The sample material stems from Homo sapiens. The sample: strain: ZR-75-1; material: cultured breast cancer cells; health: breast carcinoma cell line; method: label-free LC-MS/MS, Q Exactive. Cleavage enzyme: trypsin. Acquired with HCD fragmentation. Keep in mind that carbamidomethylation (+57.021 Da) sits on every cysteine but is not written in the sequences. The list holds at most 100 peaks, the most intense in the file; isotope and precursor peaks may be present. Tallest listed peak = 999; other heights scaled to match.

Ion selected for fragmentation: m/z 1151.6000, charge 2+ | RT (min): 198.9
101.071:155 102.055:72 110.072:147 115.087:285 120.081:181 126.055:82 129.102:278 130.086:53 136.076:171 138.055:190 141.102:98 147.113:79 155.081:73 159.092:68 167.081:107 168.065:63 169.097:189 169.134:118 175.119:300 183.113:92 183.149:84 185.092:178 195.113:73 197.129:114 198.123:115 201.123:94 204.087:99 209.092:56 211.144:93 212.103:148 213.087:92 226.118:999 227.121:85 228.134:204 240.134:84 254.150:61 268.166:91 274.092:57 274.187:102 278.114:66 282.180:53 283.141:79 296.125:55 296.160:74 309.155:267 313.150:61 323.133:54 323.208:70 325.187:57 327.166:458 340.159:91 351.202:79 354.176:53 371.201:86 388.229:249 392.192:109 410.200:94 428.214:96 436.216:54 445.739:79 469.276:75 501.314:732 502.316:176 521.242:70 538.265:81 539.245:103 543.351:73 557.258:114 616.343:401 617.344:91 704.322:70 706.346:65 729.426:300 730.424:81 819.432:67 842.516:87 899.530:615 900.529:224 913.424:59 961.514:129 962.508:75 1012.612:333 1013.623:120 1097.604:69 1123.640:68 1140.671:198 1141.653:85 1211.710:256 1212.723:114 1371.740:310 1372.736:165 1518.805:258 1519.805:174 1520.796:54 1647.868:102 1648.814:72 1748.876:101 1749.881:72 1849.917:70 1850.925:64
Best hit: INPQTTEFCAQLGIIDINVR
Match confidence: 0.99
Runners-up: -
Elemental formula: C100H164N28O32S | Monoisotopic mass: 2301.1787 Da | Species: Homo sapiens
Fragment annotation: 101.071 -> imm Q, 102.055 -> imm E, 120.081 -> imm F, 175.119 -> y1, 228.134 -> b2, 274.187 -> y2, 309.155 -> PQT-18 internal, 325.187 -> b3, 327.166 -> PQT internal, 340.159 -> NPQ internal, 371.201 -> y3-17, 388.229 -> y3, 428.214 -> PQTT internal, 436.216 -> b4-17, 501.314 -> y4, 502.316 -> y4 isotope, 557.258 -> PQTTE internal, 616.343 -> y5, 617.344 -> y5 isotope, 704.322 -> PQTTEF internal, 729.426 -> y6, 730.424 -> y6 isotope, 842.516 -> y7, 899.530 -> y8, 900.529 -> y8 isotope, 1012.612 -> y9, 1013.623 -> y9 isotope, 1123.640 -> y10-17, 1140.671 -> y10, 1211.710 -> y11, 1212.723 -> y11 isotope, 1371.740 -> y12, 1372.736 -> y12 isotope, 1518.805 -> y13, 1519.805 -> y13 isotope, 1520.796 -> y13 2nd isotope